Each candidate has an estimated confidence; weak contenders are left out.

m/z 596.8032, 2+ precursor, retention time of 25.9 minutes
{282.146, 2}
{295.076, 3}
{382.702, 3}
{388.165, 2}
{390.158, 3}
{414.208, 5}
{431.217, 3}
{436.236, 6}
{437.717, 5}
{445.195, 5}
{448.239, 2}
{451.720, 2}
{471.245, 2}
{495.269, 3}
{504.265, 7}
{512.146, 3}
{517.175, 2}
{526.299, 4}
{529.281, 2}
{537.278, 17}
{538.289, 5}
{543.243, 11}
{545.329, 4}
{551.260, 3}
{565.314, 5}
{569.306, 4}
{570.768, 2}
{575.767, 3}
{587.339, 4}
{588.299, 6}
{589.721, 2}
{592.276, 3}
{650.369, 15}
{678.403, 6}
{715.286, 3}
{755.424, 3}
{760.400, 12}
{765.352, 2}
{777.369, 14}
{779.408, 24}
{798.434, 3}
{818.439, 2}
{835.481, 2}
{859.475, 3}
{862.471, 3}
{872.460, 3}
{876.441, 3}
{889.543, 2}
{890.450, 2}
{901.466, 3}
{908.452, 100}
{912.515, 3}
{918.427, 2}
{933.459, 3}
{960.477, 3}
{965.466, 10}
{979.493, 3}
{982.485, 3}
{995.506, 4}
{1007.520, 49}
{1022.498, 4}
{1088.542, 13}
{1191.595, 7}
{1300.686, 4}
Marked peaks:
- y3, 436.24
- internal VEQ(deam)I, 471.25
- y8++, 504.27
- y4, 537.28
- b5, 543.24
- y5, 650.37
- y6, 779.41
- y7-H2O, 890.45
- y7, 908.45
- y8, 1007.52
Leading candidate: NAVEQ(deam)ITNFR (near certain, 99%)
Formula: C51H81N15O18
Monoisotopic mass: 1191.5884 Da
Backbone bonds with an ion: 6 of 9
Source protein: NADH dehydrogenase 1 alpha subcomplex subunit 5 (AM587_10011165, W2G5D4)
Location: 54-63

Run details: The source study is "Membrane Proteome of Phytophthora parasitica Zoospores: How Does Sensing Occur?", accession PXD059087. In terms of species, the sample is from Phytophthora nicotianae. The sample: material: zoospore flagella membrane fraction; time: zoospore stage; medium: V8 liquid medium, then 2% water agar for 7 days, zoospores released in water; extract: membrane-enriched (Mem-PER), SDS-PAGE gel band in-gel tryptic digest. The proteins were cleaved with trypsin. MS instrument: timsTOF Pro.